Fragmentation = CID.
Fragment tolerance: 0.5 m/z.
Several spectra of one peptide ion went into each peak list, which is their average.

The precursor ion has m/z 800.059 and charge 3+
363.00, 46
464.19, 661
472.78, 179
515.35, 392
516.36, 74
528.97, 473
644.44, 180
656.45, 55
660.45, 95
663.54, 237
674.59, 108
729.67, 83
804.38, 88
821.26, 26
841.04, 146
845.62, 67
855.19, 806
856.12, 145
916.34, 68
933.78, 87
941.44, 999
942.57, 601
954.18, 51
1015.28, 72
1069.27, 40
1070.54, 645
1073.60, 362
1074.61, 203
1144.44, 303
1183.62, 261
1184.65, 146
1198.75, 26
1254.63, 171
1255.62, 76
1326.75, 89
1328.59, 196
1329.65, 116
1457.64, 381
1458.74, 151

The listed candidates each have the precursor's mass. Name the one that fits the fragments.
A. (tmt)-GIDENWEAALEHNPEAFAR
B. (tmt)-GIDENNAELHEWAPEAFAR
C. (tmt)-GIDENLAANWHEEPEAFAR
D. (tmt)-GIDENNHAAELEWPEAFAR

Answer: A
How many b and y ions match? 15 for A, 8 for B, 6 for C and 6 for D.

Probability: 0.99
Fragment ions: 464.19 = y4+, 804.38 = y7+, 941.44 = y8+, 1070.54 = y9+, 1183.62 = y10+, 1254.63 = y11+, 663.54 = y12++, 821.26 = y14++, 515.35 = b3+, 644.44 = b4+, 472.78 = b6++, 1073.60 = b7+, 1144.44 = b8+, 1328.59 = b10+, 1457.64 = b11+, 729.67 = b11++, 855.19 = b13++, 916.34 = a6+, 933.78 = y16-H2O++ or y16-NH3++, 516.36 = b3+ 13C, 1074.61 = b7+ 13C, 1184.65 = y10+ 13C, 1255.62 = y11+ 13C, 1329.65 = b10+ 13C, 1458.74 = b11+ 13C